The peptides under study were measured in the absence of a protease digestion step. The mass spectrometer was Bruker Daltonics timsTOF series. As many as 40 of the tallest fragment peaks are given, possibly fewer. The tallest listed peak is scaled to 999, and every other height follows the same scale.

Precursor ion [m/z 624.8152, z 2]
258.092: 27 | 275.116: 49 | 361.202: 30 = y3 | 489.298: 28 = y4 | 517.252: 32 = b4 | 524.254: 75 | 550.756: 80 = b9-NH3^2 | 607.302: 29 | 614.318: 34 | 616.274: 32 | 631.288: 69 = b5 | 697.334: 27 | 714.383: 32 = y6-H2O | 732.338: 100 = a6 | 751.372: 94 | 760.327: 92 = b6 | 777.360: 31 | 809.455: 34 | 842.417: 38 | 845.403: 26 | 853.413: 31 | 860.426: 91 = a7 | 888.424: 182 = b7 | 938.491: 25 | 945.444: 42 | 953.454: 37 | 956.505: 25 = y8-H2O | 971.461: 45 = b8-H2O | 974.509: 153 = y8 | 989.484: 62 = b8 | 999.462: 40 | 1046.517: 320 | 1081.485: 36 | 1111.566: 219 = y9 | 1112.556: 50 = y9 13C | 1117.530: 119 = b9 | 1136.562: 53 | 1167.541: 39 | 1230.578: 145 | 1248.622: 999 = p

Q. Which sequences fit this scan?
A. HHLENEKTQL
Confidence in the match: 0.99
Other contenders: none found

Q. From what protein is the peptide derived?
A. Transcription factor MafB (MAFB, Q9Y5Q3), residues 264 to 273.

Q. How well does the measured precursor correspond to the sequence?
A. The m/z should be 624.8202 in theory, so the error is -8.0 ppm.

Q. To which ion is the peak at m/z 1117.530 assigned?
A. For m/z 1117.530, the assignment is b9: the first 9 residues (HHLENEKTQ), charge 1+.